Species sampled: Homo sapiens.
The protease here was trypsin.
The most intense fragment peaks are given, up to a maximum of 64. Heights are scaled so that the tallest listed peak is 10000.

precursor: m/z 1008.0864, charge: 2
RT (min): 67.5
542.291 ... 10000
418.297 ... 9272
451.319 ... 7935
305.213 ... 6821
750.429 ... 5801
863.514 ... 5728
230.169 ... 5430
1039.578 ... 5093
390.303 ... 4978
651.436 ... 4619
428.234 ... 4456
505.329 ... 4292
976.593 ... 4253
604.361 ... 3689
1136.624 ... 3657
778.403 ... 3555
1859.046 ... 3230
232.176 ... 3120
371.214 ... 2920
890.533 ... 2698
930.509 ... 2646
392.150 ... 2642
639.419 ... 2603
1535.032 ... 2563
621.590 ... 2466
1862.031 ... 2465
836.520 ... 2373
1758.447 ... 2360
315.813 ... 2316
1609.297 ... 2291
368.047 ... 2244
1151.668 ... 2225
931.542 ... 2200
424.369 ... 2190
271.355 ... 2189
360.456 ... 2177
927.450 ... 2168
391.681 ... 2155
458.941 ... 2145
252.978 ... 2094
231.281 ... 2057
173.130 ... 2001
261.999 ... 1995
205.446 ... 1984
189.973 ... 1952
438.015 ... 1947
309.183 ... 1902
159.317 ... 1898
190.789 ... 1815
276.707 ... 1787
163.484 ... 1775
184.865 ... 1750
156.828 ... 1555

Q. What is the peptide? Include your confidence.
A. (+304.21)-LSSTGLIC(+57.02)IDSLK(+304.21), probability 99%

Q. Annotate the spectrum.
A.
305.213,whole tag
390.303,a1+
418.297,b1+
451.319,y1+
505.329,b2+
651.436,y3+
750.429,b5+
863.514,b6+
976.593,b7+
1039.578,y6+
1136.624,b8+